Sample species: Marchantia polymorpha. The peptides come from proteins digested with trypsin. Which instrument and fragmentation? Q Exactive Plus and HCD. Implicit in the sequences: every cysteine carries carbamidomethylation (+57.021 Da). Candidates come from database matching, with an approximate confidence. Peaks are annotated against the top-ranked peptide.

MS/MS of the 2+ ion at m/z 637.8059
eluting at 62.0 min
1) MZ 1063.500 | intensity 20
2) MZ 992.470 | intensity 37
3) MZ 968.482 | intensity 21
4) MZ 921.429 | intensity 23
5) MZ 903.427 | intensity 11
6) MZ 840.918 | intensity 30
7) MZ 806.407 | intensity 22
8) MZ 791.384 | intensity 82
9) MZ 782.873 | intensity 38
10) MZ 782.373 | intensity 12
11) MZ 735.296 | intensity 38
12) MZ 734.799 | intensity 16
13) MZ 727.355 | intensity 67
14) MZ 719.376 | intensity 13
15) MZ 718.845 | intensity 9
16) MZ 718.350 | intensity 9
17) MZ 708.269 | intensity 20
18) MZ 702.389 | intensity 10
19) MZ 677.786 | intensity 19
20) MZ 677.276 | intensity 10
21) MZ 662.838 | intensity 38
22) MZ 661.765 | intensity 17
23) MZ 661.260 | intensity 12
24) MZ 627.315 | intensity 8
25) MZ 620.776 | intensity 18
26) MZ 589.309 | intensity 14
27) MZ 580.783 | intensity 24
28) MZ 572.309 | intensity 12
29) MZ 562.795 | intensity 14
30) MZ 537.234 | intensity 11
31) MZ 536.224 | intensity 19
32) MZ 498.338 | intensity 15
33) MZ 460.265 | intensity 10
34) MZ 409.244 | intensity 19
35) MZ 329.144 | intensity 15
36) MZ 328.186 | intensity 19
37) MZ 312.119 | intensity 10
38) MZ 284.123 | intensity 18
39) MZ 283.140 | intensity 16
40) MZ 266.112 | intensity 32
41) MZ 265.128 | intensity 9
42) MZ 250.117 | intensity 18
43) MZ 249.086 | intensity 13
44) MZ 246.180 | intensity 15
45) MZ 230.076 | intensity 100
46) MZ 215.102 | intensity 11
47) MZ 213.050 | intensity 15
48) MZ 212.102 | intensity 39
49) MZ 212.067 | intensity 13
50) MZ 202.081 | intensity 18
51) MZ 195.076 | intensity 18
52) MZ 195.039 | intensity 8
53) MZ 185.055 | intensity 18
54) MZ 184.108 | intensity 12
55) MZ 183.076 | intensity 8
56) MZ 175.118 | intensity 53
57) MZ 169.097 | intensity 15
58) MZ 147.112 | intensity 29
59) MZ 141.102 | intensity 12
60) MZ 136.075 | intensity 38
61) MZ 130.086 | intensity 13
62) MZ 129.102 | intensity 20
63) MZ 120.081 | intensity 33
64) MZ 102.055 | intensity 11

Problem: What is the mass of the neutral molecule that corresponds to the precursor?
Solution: It comes to 1273.597 Da, via (m/z − 1.00728) × 2.

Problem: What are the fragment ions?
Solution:
147.112	y1 +K
246.180	y2 +V
409.244	y3 +Y
572.309	y4 +Y
719.376	y5 +F
806.407	y6 +S
921.429	y7 +D
992.470	y8 +A
1063.500	y9 +A
580.783	y10^2 +P
212.102	b2 +NP
283.140	b3 +A
129.102	y1-H2O
130.086	y1-NH3
903.427	y7-H2O
195.076	b2-NH3
265.128	b3-H2O
266.112	b3-NH3
184.108	a2
120.081	imm(F)
136.075	imm(Y)

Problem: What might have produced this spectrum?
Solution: NPAADSFYYVK
Certainty: secure

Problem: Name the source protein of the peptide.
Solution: Peptidase A1 domain-containing protein (AXG93_219s1010, A0A176WIN4), residues 351 to 361; the same sequence is also encoded elsewhere (other genes: 1).

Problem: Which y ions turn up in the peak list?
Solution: y1, y2, y3, y4, y5, y6, y7, y8, y9 and y10.